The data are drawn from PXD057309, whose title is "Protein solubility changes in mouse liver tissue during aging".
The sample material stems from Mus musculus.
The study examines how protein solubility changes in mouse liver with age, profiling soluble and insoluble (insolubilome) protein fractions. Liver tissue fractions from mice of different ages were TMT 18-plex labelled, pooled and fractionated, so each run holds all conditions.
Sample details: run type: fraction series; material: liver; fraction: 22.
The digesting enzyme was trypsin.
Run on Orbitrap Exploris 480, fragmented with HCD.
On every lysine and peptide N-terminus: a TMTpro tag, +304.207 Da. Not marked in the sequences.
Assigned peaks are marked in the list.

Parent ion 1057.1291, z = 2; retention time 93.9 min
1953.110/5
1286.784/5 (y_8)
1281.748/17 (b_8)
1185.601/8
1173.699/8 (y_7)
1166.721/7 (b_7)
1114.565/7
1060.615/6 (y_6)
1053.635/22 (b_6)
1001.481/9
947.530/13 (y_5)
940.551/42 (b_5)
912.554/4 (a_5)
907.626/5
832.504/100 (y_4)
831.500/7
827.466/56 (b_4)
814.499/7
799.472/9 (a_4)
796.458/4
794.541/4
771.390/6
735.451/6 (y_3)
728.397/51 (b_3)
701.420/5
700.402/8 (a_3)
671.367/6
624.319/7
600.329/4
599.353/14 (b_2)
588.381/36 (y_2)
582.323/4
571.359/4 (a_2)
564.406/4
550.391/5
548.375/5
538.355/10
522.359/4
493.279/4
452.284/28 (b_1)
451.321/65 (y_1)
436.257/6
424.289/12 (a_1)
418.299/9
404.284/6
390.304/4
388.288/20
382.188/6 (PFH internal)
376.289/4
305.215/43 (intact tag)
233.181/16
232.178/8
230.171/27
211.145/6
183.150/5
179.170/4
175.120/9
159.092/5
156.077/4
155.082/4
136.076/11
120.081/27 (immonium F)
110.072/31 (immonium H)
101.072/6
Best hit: FFEVILIDPFHK
Confidence: almost certain
Mods: only the fixed ones
Share of listed intensity explained: 69%
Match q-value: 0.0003
Source protein: Large ribosomal subunit protein eL15 (Rpl15, Q9CZM2)
Position in protein: 129-140
Precursor neutral mass: 2112.244 Da